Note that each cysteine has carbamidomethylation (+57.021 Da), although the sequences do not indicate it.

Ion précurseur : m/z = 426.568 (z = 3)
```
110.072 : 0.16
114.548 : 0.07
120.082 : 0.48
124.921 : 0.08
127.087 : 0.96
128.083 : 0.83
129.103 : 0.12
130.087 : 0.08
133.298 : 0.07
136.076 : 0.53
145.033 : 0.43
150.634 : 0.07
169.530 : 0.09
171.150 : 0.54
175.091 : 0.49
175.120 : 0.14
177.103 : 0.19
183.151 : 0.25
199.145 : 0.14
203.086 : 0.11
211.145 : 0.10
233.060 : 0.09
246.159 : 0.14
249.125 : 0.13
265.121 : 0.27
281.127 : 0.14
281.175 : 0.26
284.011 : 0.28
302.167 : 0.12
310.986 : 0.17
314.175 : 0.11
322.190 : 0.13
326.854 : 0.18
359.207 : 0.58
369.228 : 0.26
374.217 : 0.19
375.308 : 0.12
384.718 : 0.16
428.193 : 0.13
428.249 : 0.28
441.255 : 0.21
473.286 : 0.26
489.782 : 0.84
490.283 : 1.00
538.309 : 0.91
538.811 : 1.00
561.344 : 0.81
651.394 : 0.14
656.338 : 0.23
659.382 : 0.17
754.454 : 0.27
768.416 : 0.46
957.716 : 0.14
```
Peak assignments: 175.12 [y1] | 246.16 [y2] | 374.22 [y3] | 473.29 [y4] | 768.42 [y7] | 441.26 [y8 2+] | 489.78 [y9 2+] | 326.85 [y9 3+] | 538.31 [y10 2+] | 359.21 [y10 3+] | 203.09 [b2] | 175.09 [a2] | 110.07 [imm H] | 490.28 [y9 2+ M+1] | 538.81 [y10 2+ M+1]
Putative peptide: AMPPLGTHVQAR - secure
Modifications: none; Chemical formula: C55H92N18O15S; Calculated mass: 1276.6710 Da; Intensity explained: 41%; Species: Homo sapiens; Precursor neutral mass: 1276.682 Da; Residues whose order the peaks leave open: A1-M2, G6-H8

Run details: This sample is of Homo sapiens origin. The data were collected using HCD fragmentation.